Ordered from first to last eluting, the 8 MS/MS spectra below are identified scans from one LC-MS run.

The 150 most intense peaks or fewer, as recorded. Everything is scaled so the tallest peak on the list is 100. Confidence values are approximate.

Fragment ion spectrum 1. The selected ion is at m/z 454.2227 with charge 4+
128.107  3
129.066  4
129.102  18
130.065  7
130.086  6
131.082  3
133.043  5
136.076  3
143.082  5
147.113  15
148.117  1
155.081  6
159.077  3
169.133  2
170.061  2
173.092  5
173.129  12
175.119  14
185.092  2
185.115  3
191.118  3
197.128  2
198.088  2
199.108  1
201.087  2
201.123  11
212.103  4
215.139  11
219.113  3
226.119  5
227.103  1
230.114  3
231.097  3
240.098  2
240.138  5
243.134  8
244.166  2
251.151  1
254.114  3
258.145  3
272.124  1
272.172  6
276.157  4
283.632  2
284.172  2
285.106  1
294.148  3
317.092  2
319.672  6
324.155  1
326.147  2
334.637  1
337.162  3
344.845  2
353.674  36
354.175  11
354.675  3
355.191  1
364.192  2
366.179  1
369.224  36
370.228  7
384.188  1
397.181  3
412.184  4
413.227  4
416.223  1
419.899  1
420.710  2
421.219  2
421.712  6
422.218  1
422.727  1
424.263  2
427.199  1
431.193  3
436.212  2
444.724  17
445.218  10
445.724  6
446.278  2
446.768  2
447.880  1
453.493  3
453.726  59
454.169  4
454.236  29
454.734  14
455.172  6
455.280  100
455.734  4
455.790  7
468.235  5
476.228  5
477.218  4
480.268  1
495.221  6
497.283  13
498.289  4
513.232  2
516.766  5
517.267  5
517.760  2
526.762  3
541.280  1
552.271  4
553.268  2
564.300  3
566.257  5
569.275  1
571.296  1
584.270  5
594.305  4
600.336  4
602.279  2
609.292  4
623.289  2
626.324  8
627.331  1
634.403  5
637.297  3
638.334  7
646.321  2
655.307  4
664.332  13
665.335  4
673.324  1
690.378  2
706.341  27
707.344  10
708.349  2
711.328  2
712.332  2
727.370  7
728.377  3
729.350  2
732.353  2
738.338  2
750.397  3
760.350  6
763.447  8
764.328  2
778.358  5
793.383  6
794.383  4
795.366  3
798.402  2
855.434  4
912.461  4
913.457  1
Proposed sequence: EAAGTTAAAGTGGATEQPPR
Reliability: 0.99
Could also be: nothing close
Chemical formula: C73H120N24O30 | Explained intensity: 18% | Observed mass: 1812.862 Da
Peak annotations: 173.09 a2, 175.12 y1, 185.12 y3²⁺, 201.09 b2, 212.10 internal-AGT-H2O, 230.11 internal-AGT, 254.11 b3-H2O, 272.12 b3, 272.17 y2, 364.19 y6²⁺, 369.22 y3, 370.23 y3 isotope, 412.18 b5-H2O, 497.28 y4, 498.29 y4 isotope, 513.23 b6-H2O, 526.76 y11-H2O²⁺, 584.27 b7-H2O, 602.28 b7, 609.29 y5-NH3, 626.32 y5, 627.33 y5 isotope, 655.31 b8-H2O, 673.32 b8, 727.37 y6, 728.38 y6 isotope, 798.40 y7, 855.43 y8, 912.46 y9, 913.46 y9 isotope

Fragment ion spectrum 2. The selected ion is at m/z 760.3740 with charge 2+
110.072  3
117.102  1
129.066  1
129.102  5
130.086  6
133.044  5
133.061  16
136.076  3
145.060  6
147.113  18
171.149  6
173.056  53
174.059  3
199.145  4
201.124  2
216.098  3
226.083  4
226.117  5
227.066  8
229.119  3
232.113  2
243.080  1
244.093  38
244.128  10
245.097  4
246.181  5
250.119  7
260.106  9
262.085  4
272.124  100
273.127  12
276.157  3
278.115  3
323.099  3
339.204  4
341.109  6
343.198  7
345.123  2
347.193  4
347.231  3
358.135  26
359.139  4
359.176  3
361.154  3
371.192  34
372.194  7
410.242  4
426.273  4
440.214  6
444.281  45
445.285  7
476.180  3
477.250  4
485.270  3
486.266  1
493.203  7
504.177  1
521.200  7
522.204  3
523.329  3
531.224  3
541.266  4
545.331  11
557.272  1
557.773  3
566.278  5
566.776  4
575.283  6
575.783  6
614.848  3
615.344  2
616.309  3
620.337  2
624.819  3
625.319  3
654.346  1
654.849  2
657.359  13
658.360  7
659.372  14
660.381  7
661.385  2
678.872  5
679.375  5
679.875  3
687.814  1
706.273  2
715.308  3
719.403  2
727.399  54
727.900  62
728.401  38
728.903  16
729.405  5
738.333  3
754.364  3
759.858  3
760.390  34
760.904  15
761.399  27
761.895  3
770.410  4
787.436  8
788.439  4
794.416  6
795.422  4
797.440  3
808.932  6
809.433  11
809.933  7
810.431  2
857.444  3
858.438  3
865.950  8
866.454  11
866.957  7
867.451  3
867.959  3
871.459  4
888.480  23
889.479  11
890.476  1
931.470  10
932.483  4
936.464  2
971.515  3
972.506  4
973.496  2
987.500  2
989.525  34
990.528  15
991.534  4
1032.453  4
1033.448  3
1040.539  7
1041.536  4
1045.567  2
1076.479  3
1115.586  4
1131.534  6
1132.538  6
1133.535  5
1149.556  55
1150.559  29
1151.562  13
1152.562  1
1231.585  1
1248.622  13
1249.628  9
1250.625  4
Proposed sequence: (+43.01)-EVVC(+57.02)TTQNTPTVK
Reliability: 0.99
Could also be: nothing close
Chemical formula: C62H106N18O24S | Explained intensity: 52% | Observed mass: 1518.733 Da
Peak annotations: 129.10 y1-H2O, 130.09 y1-NH3, 133.04 imm(C(cam)), 145.06 a1, 147.11 y1, 171.15 internal-VV-CO, 173.06 b1, 174.06 b1 isotope, 199.15 internal-VV, 201.12 internal-TV, 216.10 internal-NT, 232.11 internal-VC(+57.02)-CO, 244.13 a2, 246.18 y2, 260.11 internal-VC(+57.02), 262.09 internal-C(+57.02)T, 272.12 b2, 273.13 b2 isotope, 343.20 a3, 347.23 y3, 359.18 internal-VVC(+57.02), 361.15 internal-VC(+57.02)T, 371.19 b3, 372.19 b3 isotope, 426.27 y4-H2O, 444.28 y4, 445.29 y4 isotope, 486.27 y9-H2O²⁺, 531.22 b4, 545.33 y5, 566.28 y10-H2O²⁺, 566.78 y10-H2O²⁺ isotope, 575.28 y10²⁺, 575.78 y10²⁺ isotope, 616.31 y11-NH3²⁺, 624.82 y11²⁺, 625.32 y11²⁺ isotope, 659.37 y6, 660.38 y6 isotope, 661.39 y6 2nd isotope, 715.31 b6-H2O, 770.41 y7-NH3, 787.44 y7, 788.44 y7 isotope, 871.46 y8-NH3, 888.48 y8, 889.48 y8 isotope, 890.48 y8 2nd isotope, 971.52 y9-H2O, 972.51 y9-NH3, 989.53 y9, 990.53 y9 isotope, 991.53 y9 2nd isotope, 1131.53 y10-H2O, 1132.54 y10-NH3, 1133.54 y10-NH3 isotope, 1149.56 y10, 1150.56 y10 isotope, 1151.56 y10 2nd isotope, 1152.56 y10 3rd isotope, 1248.62 y11, 1249.63 y11 isotope, 1250.63 y11 2nd isotope

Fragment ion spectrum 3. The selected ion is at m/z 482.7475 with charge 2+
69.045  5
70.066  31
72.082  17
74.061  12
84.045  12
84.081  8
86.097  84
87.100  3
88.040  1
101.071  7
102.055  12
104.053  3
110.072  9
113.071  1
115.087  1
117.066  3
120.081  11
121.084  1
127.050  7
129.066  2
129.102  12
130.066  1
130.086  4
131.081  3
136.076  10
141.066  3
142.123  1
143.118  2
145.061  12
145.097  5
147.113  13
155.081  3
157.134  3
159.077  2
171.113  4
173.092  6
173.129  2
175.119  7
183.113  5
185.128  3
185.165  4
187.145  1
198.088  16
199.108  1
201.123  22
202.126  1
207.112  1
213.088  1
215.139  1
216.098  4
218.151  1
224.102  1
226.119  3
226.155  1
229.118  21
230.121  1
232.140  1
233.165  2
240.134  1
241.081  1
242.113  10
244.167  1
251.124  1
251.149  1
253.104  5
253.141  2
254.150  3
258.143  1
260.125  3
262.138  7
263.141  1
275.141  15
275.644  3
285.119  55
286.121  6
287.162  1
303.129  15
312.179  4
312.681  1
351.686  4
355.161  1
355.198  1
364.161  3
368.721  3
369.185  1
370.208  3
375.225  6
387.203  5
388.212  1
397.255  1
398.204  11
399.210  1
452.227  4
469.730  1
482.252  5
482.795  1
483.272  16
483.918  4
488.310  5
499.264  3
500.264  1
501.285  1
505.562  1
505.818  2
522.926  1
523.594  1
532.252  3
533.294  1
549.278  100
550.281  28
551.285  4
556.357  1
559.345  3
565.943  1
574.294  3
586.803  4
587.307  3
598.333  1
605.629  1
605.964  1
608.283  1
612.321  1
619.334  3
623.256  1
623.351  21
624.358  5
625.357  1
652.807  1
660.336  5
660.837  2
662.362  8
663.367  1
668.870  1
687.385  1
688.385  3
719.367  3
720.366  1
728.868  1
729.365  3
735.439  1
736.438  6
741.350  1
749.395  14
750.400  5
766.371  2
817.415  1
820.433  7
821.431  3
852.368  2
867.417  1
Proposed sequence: (+43.01)-TASLPGYGR
Reliability: 0.99
Could also be: nothing close
Chemical formula: C41H65N13O14 | Explained intensity: 56% | Observed mass: 963.480 Da
Peak annotations: 70.07 imm(P), 74.06 imm(T), 86.10 imm(L/I), 87.10 imm(L/I) isotope, 117.07 a1, 131.08 internal-AS-CO, 136.08 imm(Y), 141.07 internal-AS-H2O, 145.06 b1, 155.08 internal-PG, 159.08 internal-AS, 173.13 internal-SL-CO, 175.12 y1, 183.11 internal-SL-H2O, 198.09 b2-H2O, 201.12 internal-SL, 202.13 internal-SL isotope, 216.10 b2, 232.14 y2, 275.14 y5²⁺, 275.64 y5²⁺ isotope, 285.12 b3-H2O, 286.12 b3-H2O isotope, 303.13 b3, 355.20 internal-SLPG, 398.20 b4-H2O, 399.21 b4-H2O isotope, 452.23 y4, 532.25 y5-NH3, 549.28 y5, 550.28 y5 isotope, 551.29 y5 2nd isotope, 662.36 y6, 663.37 y6 isotope, 749.40 y7, 750.40 y7 isotope, 820.43 y8, 821.43 y8 isotope

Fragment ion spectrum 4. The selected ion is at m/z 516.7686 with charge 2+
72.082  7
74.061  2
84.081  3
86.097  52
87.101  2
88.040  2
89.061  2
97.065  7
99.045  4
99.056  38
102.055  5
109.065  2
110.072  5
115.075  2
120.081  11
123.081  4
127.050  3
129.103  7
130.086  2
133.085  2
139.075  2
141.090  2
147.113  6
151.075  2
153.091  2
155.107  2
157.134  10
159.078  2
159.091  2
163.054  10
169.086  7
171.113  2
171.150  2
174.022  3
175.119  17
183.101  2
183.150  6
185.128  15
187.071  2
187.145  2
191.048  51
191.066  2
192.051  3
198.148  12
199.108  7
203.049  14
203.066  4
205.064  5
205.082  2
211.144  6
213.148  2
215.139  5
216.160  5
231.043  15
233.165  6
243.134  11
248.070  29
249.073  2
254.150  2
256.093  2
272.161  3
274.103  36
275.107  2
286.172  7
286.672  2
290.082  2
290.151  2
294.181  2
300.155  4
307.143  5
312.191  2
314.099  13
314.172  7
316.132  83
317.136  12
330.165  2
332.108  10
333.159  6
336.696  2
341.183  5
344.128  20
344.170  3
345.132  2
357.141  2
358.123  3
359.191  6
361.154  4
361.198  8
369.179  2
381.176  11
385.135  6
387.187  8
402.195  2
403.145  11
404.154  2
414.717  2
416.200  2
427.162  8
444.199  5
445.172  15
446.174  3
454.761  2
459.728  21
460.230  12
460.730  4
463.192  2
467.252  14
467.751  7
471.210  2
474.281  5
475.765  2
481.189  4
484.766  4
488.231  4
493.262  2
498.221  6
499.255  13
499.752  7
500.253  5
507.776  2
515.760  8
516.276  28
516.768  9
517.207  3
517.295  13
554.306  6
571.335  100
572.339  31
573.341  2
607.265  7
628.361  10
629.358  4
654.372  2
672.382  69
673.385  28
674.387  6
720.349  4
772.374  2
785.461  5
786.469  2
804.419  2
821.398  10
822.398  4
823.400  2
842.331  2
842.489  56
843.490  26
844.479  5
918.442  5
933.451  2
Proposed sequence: (+43.01)-M(+15.99)GLTPLWR
Reliability: 0.99
Could also be: nothing close
Chemical formula: C46H73N13O12S | Explained intensity: 44% | Observed mass: 1031.523 Da
Peak annotations: 74.06 imm(T), 86.10 imm(L/I), 87.10 imm(L/I) isotope, 159.09 imm(W), 163.05 a1, 171.11 internal-GL, 175.12 y1, 183.15 internal-PL-CO, 187.15 internal-LT-CO, 191.05 b1, 192.05 b1 isotope, 199.11 internal-TP, 211.14 internal-PL, 215.14 internal-LT, 248.07 b2, 249.07 b2 isotope, 254.15 internal-GLT-H2O, 272.16 internal-GLT, 286.17 y4²⁺, 286.67 y4²⁺ isotope, 294.18 internal-LTP-H2O, 312.19 internal-LTP, 333.16 a3, 336.70 y5²⁺, 344.17 y2-NH3, 361.15 b3, 361.20 y2, 474.28 y3, 484.77 p-CH4SO²⁺, 516.77 p²⁺, 554.31 y4-NH3, 571.34 y4, 572.34 y4 isotope, 573.34 y4 2nd isotope, 654.37 y5-H2O, 672.38 y5, 673.39 y5 isotope, 674.39 y5 2nd isotope, 785.46 y6, 786.47 y6 isotope, 842.49 y7, 843.49 y7 isotope

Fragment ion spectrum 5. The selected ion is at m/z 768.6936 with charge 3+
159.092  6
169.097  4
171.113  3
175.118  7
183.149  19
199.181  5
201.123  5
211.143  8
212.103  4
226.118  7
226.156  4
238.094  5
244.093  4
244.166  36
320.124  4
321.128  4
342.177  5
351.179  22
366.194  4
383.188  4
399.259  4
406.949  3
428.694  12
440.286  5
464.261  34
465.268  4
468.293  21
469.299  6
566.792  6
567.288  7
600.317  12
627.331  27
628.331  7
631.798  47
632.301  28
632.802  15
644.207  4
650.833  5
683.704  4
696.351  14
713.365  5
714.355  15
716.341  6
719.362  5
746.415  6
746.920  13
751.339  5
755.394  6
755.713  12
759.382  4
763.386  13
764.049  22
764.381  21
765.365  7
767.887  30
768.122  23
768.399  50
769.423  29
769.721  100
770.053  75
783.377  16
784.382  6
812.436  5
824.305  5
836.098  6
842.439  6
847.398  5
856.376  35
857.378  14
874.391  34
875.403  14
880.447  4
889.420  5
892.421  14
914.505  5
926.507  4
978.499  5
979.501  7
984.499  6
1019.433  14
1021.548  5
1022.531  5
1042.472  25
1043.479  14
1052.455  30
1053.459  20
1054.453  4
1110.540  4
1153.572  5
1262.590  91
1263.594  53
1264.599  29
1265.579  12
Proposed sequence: (+43.01)-GHLLYSC(+57.02)PAPLC(+57.02)EYC(+57.02)PVPK
Reliability: 0.99
Could also be: nothing close
Chemical formula: C102H154N26O29S3 | Explained intensity: 50% | Observed mass: 2303.059 Da
Peak annotations: 169.10 internal-PA, 183.15 internal-PL-CO, 211.14 internal-PL, 226.16 y2-H2O, 238.09 b2, 244.17 y2, 351.18 b3, 428.69 b7-H2O²⁺, 440.29 y4, 464.26 b4, 465.27 b4 isotope, 600.32 y5, 627.33 b5, 628.33 b5 isotope, 631.80 y10²⁺, 632.30 y10²⁺ isotope, 632.80 y10²⁺ 2nd isotope, 696.35 b6-H2O, 714.36 b6, 763.39 y6, 856.38 b7-H2O, 857.38 b7-H2O isotope, 874.39 b7, 892.42 y7, 1042.47 b9, 1043.48 b9 isotope, 1052.46 y8, 1053.46 y8 isotope, 1054.45 y8 2nd isotope, 1262.59 y10, 1263.59 y10 isotope, 1264.60 y10 2nd isotope

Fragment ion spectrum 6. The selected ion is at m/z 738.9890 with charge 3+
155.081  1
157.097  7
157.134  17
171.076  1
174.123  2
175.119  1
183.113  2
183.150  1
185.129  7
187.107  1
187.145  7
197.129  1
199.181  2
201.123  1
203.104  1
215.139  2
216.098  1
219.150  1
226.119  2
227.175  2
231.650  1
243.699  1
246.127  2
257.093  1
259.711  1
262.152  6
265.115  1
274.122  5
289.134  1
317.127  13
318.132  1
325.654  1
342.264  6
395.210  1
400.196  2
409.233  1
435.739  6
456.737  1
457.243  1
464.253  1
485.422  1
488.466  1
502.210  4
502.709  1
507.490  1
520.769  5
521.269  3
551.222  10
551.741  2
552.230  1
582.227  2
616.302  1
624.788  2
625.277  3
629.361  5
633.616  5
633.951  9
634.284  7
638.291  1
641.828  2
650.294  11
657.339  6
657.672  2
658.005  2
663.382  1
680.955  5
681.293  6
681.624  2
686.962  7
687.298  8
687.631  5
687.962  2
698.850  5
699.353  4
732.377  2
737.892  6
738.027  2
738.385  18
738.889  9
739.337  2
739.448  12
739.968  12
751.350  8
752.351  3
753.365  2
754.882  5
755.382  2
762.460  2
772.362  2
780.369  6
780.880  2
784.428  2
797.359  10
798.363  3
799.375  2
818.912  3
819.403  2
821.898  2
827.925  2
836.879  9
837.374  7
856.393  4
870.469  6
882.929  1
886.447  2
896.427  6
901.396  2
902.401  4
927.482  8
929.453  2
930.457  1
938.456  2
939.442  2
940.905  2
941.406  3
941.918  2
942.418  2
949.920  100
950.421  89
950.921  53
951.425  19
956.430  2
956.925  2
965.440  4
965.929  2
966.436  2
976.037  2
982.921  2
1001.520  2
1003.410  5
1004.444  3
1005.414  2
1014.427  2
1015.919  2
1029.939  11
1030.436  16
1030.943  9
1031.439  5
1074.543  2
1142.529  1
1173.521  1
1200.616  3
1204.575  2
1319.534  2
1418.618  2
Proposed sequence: (+43.01)-LC(+57.02)PENFRDEDVFVC(+57.02)ESR
Reliability: 0.99
Could also be: nothing close
Chemical formula: C92H139N27O33S2 | Explained intensity: 57% | Observed mass: 2213.945 Da
Peak annotations: 157.10 b1, 175.12 y1, 262.15 y2, 289.13 a2, 317.13 b2, 318.13 b2 isotope, 325.65 y5²⁺, 551.22 y4, 552.23 y4 isotope, 633.62 y15³⁺, 633.95 y15³⁺ isotope, 634.28 y15³⁺ 2nd isotope, 650.29 y5, 686.96 y16³⁺, 687.30 y16³⁺ isotope, 687.63 y16³⁺ 2nd isotope, 687.96 y16³⁺ 3rd isotope, 797.36 y6, 798.36 y6 isotope, 836.88 y13²⁺, 837.37 y13²⁺ isotope, 896.43 y7, 901.40 y14²⁺, 940.91 y15-H2O²⁺, 941.41 y15-NH3²⁺, 949.92 y15²⁺, 950.42 y15²⁺ isotope, 950.92 y15²⁺ 2nd isotope, 951.43 y15²⁺ 3rd isotope, 1029.94 y16²⁺, 1030.44 y16²⁺ isotope, 1030.94 y16²⁺ 2nd isotope, 1031.44 y16²⁺ 3rd isotope, 1319.53 b10, 1418.62 b11

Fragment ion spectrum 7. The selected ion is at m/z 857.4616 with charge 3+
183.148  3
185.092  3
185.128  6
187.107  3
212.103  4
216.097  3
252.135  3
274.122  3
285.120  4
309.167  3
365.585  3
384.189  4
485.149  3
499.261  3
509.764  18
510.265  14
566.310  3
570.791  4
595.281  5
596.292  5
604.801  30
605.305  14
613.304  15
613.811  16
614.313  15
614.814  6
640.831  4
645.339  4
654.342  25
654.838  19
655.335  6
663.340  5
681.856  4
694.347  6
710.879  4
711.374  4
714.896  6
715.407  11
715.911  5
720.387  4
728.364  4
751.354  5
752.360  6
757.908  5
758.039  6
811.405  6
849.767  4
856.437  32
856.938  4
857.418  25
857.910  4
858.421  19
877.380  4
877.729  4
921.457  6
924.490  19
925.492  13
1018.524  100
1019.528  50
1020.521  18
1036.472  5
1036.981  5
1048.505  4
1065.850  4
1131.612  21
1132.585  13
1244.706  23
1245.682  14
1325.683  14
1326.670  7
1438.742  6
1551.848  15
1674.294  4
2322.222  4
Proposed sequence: NDRLNPTLSQSVILPGGLVSMETK via the M+1 peak
Reliability: 0.90
Could also be: nothing close
Chemical formula: C110H189N31O37S | Explained intensity: 63% | Observed mass: 2569.363 Da (M+1 peak)
Peak annotations: 187.11 internal-SV, 212.10 internal-NP, 216.10 internal-SQ, 499.26 b4, 509.76 y10²⁺, 510.27 y10²⁺ isotope, 566.31 y11²⁺, 595.28 y5, 604.80 b11-H2O²⁺, 605.31 b11-H2O²⁺ isotope, 613.30 b5, 613.81 b11²⁺, 614.31 internal-PTLSQS, 654.34 b12-H2O²⁺, 654.84 b12-H2O²⁺ isotope, 655.34 b12-H2O²⁺ 2nd isotope, 663.34 b12²⁺, 694.35 y6, 710.88 b13-H2O²⁺, 711.37 b13-NH3²⁺, 811.41 b7, 921.46 y9, 924.49 b8, 925.49 b8 isotope, 1018.52 y10, 1019.53 y10 isotope, 1131.61 y11, 1244.71 y12, 1325.68 b12, 1438.74 b13, 1551.85 b14, 2322.22 b22

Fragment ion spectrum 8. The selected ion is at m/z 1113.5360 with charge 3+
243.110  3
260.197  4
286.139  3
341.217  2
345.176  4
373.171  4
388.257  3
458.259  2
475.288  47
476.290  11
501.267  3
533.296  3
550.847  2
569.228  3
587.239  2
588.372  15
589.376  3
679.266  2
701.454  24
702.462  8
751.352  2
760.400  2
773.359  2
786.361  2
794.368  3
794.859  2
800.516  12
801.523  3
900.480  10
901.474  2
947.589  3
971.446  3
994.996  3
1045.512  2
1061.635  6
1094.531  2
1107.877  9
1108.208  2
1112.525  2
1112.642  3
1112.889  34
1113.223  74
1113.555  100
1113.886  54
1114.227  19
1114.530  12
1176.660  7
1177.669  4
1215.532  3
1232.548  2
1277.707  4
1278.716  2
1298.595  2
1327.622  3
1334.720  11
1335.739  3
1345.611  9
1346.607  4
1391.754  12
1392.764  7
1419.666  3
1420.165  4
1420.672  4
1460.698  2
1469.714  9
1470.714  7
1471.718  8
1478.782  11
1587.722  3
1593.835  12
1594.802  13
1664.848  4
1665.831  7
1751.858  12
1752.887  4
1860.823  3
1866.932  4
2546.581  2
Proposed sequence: (+43.01)-LESKPSNGDSSSINQSADSGGTDNFVLISQLK
Reliability: 0.99
Could also be: nothing close
Chemical formula: C138H224N40O56 | Explained intensity: 41% | Observed mass: 3337.586 Da
Peak annotations: 243.11 internal-NQ, 260.20 y2, 286.14 b2, 345.18 a3, 373.17 b3, 388.26 y3, 458.26 y4-NH3, 475.29 y4, 476.29 y4 isotope, 501.27 b4, 588.37 y5, 589.38 y5 isotope, 701.45 y6, 702.46 y6 isotope, 794.37 b15²⁺, 800.52 y7, 801.52 y7 isotope, 947.59 y8, 971.45 b9, 1045.51 y20-NH3²⁺, 1061.64 y9, 1107.88 p-NH3³⁺, 1108.21 p-NH3³⁺ isotope, 1176.66 y10, 1177.67 y10 isotope, 1232.55 b12, 1277.71 y11, 1278.72 y11 isotope, 1327.62 y26²⁺, 1334.72 y12, 1345.61 b13, 1346.61 b13 isotope, 1391.75 y13, 1392.76 y13 isotope, 1419.67 y28²⁺, 1420.17 y28²⁺ isotope, 1420.67 y28²⁺ 2nd isotope, 1478.78 y14, 1587.72 b15, 1664.85 y16, 1751.86 y17, 1860.82 b18

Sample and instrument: Sampled organism(s): Homo sapiens. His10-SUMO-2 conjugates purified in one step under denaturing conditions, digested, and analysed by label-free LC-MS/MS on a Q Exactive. Sample details: strain: U2OS; treatment: hydroxyurea; time: 24 h; extract: His10-SUMO-2 conjugate purification (denaturing). The proteins underwent trypsin digestion. How were the ions fragmented? By HCD.